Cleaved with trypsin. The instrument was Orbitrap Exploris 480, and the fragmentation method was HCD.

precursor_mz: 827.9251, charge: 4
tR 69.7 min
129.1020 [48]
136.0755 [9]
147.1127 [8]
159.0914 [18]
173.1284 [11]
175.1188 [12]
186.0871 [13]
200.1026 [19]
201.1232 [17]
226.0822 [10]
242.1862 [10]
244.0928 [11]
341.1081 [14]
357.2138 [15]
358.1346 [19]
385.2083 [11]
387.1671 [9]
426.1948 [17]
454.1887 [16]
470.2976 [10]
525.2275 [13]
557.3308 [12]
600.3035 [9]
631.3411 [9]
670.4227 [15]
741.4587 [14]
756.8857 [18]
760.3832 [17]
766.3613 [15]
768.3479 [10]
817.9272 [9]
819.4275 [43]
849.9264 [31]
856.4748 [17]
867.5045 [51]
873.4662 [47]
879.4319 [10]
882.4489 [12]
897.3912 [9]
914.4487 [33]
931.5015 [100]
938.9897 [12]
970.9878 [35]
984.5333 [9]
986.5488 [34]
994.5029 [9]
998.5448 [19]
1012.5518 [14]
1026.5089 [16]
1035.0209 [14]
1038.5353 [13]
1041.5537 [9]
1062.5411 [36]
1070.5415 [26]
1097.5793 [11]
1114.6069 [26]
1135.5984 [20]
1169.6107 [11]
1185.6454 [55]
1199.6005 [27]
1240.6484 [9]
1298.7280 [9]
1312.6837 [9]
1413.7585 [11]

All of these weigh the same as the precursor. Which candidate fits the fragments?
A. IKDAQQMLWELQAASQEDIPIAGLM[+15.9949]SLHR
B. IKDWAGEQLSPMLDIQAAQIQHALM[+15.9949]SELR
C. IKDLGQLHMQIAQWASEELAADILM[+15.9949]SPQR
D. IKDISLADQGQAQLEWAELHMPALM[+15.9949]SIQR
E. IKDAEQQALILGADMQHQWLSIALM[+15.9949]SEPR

Answer: D

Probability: 99%
Identified fragments:
159.0914 imm. W
173.1284 int. IS-CO
175.1188 y1+
186.0871 int. QG
200.1026 int. QA
201.1232 int. IS
242.1862 b2+
244.0928 int. DQ
357.2138 b3+
387.1671 int. EWA
470.2976 b4+
557.3308 b5+
600.3035 y10++
741.4587 b7+
756.8857 y13++
817.9272 y14-CH4SO++
849.9264 y14++
856.4748 b8+
867.5045 y8-CH4SO+
882.4489 y15-CH4SO++
914.4487 y15++
931.5015 y8+
938.9897 y16-CH4SO++
970.9878 y16++
984.5333 b9+
998.5448 y9-CH4SO+
1026.5089 y17-NH3++
1035.0209 y17++
1038.5353 y18-CH4SO++
1041.5537 b10+
1062.5411 y9+
1070.5415 y18++
1135.5984 y10-CH4SO+
1169.6107 b11+
1199.6005 y10+
1240.6484 b12+
1312.6837 y11+